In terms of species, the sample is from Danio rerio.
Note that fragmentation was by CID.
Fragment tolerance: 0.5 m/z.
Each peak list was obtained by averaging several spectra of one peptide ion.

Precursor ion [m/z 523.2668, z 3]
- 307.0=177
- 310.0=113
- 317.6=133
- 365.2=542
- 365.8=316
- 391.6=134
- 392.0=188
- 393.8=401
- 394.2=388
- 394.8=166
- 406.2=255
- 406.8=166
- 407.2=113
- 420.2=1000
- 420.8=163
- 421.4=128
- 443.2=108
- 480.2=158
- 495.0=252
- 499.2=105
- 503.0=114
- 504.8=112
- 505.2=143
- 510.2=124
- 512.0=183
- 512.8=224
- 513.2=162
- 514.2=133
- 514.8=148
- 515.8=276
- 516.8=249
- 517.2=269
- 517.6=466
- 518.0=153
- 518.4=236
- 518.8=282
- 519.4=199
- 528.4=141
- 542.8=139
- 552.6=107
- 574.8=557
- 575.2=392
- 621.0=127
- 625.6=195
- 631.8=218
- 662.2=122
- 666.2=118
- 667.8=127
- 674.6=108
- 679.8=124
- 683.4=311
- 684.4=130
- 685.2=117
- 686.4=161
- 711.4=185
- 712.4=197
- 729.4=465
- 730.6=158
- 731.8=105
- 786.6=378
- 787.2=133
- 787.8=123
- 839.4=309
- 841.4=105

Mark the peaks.
307.0 [y2+ +C[Carbamidomethyl]K] | 420.2 [y3+ +I] | 729.4 [y6+ +PLV] | 365.2 [y6++] | 786.6 [y7+ +G] | 393.8 [y7++] | 443.2 [y8++ +V] | 528.4 [y10++ +GL] | 683.4 [b6+] | 839.4 [b8+ +VG] | 574.8 [b11++ +PLV] | 711.4 [b13++ or y6-H2O+] | 517.6 [precursor-H2O+++] | 684.4 [b6+ M+1] | 730.6 [y6+ M+1]

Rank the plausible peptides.
DM[Oxidation]YSGLVGPLVIC[Carbamidomethyl]K (99%)

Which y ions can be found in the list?
y2, y3, y6, y7, y8 and y10.